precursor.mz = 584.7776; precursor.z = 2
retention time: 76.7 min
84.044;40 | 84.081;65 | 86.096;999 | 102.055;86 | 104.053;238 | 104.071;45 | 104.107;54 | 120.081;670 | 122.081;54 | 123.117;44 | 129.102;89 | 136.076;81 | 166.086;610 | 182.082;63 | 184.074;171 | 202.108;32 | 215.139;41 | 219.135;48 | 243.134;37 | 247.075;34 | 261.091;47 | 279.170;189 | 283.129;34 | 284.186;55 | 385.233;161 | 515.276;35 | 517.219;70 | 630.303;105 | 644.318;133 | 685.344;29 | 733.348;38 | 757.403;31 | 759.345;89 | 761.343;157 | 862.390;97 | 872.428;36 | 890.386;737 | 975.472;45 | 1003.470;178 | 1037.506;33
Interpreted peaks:
166.086 → y1 +F
279.170 → y2 +L
1037.506 → y8
247.075 → b2 +MD
517.219 → b4 +NR
630.303 → b5 +L
761.343 → b6 +M
890.386 → b7 +E
1003.470 → b8 +L
733.348 → a6
862.390 → a7
975.472 → a8
215.139 → internal EL-CO
243.134 → internal EL
261.091 → internal ME
515.276 → internal NRLM
84.044 → imm(E-H2O)
86.096 → imm(L/I)
102.055 → imm(E)
104.053 → imm(M)
120.081 → imm(F)
Ranked matches:
* MDNRLMELF (99%)
Formula: C50H81N13O15S2; Monoisotopic mass: 1167.5417 Da; Precursor mass error: -0.9 ppm; Cleavages seen: 7 of 8; From protein: eIF5-mimic protein 2 (BZW1, Q7L1Q6); Position in protein: 211-219; Taxon: Homo sapiens; Precursor neutral mass: 1167.541 Da; Residues whose order the peaks leave open: N3-R4

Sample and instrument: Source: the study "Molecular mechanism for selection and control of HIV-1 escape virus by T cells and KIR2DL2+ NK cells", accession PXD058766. The study's record names Homo sapiens and Human immunodeficiency virus 1. Sample details: strain: CD4.221-C*12:02; material: B lymphoblastoid cells; treatment: HIV-1 NL4-3 PolV472A infection; genotype: virus Pol V472A mutant; time: 3 days post infection; extract: HLA class I peptides (W6/32 immunoprecipitation); fraction: even fraction pool. The peptides went into the measurement without being digested by a protease. Spectra from Q Exactive HF.